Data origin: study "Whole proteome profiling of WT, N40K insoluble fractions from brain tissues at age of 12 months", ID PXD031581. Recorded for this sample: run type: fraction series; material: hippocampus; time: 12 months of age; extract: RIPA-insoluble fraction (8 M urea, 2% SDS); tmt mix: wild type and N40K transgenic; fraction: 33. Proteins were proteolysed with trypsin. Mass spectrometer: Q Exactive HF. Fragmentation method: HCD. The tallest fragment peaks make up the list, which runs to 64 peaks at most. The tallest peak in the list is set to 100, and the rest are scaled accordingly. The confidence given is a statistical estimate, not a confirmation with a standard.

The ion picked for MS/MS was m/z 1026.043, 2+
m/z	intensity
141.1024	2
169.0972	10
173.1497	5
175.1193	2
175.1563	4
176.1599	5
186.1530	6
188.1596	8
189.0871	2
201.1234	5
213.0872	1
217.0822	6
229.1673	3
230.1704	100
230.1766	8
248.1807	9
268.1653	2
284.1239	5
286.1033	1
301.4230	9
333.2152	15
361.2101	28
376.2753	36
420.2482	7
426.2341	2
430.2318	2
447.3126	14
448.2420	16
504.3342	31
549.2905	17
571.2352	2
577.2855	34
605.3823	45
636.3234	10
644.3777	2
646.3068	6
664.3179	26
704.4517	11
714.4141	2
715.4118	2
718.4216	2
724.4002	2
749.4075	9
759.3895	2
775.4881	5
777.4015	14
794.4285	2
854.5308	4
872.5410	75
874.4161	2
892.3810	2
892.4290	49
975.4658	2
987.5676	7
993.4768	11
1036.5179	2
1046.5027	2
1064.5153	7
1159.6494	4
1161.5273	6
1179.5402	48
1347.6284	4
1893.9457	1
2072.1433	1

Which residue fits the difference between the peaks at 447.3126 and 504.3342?
Measured gap 57.0216 versus residue mass 57.0215: a match to glycine (G).

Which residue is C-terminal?
That is lysine (K).

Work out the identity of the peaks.
141.1024,int PA-CO
169.0972,int PA
189.0871,int SE-CO
201.1234,int SL
213.0872,int DP
217.0822,int SE
230.1704,tag ion
268.1653,int PAV
284.1239,int ADP
333.2152,a1
361.2101,b1
376.2753,y1
420.2482,a2
426.2341,int PAVTG
430.2318,b2-H2O
447.3126,y2
448.2420,b2
504.3342,y3
549.2905,a3
577.2855,b3
605.3823,y4
636.3234,a4
646.3068,b4-H2O
664.3179,b4
704.4517,y5
749.4075,a5
759.3895,b5-H2O
775.4881,y6
777.4015,b5
854.5308,y7-H2O
872.5410,y7
874.4161,b6-H2O
892.4290,b6
975.4658,b7-H2O
987.5676,y8
993.4768,b7
1036.5179,a8
1046.5027,b8-H2O
1064.5153,b8
1159.6494,y10
1161.5273,b9-H2O
1179.5402,b9
1347.6284,b11

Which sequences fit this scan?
{"[+229.1629]-MSESLDTADPAVTGAK[+229.1629]": "99%"}

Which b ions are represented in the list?
b1, b2, b3, b4, b5, b6, b7, b8, b9 and b11.

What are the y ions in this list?
y1, y2, y3, y4, y5, y6, y7, y8 and y10.

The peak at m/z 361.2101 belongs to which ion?
The ion at m/z 361.2101 is b1, corresponding to the first residue (M), charge 1+.

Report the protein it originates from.
Ras-related protein Rab-3A (Rab3a, P63011), residues 187 to 202.